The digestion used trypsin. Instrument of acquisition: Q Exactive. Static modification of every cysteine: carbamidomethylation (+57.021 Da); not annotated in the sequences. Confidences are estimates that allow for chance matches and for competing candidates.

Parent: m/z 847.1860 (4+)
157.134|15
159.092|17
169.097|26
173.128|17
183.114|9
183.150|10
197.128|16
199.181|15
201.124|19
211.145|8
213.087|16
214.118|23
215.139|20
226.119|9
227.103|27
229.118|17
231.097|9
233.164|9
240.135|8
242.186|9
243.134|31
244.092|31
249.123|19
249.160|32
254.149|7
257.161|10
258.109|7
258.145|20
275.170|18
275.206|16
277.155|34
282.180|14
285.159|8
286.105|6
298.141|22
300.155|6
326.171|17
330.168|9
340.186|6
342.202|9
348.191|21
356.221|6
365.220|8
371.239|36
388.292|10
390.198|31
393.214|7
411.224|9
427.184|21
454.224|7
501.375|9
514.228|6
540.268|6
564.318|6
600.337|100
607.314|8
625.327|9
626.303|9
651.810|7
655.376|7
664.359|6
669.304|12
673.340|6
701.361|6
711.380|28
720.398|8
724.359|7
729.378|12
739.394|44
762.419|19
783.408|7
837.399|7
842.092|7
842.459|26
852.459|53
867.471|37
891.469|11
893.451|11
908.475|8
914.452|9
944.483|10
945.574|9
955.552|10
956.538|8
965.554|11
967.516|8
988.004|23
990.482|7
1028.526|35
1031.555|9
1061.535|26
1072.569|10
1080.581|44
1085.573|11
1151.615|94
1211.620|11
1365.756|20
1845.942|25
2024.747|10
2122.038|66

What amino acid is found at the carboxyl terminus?
It is lysine (K).

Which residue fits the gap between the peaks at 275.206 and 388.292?
The spacing of 113.086 matches leucine or isoleucine (L/I), whose residue mass is 113.084.

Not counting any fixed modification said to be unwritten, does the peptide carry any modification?
Negative.

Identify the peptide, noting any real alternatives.
NVAFHGILLDALFEEGNREWEEVSELLKK
Estimated confidence: 90%

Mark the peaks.
159.092 = immonium W; 214.118 = b2; 257.161 = a3; 275.206 = y2; 285.159 = b3; 300.155 = internal LDA; 330.168 = internal SEL; 342.202 = internal LLD; 388.292 = y3; 501.375 = y4; 626.303 = b6; 739.394 = b7; 852.459 = b8; 914.452 = y15-18^2+; 945.574 = y8; 965.554 = b9; 988.004 = y16^2+; 1061.535 = y17^2+; 1080.581 = b10; 1151.615 = b11; 1845.942 = y15; 2122.038 = y17
Probable co-eluting peptide: YIAIASTTVETSDPEAEIEPALELLEPIDQK (4+), giving 275.170 = y2; 277.155 = b2; 348.191 = b3; 390.198 = y3; 600.337 = y5; 729.378 = y6; 842.459 = y7; 1365.756 = y12